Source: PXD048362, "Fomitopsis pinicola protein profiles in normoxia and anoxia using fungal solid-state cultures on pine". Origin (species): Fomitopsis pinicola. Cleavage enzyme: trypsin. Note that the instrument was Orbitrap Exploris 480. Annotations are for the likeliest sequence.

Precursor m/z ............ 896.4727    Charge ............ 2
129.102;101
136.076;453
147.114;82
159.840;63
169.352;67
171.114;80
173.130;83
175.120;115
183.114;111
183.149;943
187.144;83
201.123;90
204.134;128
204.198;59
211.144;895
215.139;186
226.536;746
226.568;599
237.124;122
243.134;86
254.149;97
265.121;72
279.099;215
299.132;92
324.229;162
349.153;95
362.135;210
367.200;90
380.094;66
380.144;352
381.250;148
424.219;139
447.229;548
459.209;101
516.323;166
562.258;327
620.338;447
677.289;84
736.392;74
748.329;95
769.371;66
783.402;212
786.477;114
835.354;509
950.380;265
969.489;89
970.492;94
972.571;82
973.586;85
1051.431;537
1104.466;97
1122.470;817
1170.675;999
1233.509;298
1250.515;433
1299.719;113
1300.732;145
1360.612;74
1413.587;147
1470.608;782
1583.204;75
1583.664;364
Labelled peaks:
| m/z | ion |
|---|---|
| 147.11 | y1 +K |
| 786.48 | y8 |
| 972.57 | y10 +SV |
| 1170.68 | y12 +PT |
| 1299.72 | y13 +E |
| 279.10 | b2 +YD |
| 380.14 | b3 +T |
| 129.10 | y1-H2O |
| 362.14 | b3-H2O |
| 136.08 | immonium Y |
| 1300.73 | y13 13C |
Peptide call: YDTLEPTSVDVALAGLK
Estimated confidence: high
Modifications: none
Formula: C80H130N18O28
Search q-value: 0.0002
Measured neutral mass: 1790.931 Da
Further peaks fit a co-eluting peptide: LSAGTYDLWYPVGYGK/2 at m/z 895.44, with b2 201.12, y2 204.13, y3 367.20, y4 424.22, y6 620.34, y7 783.40, y8 969.49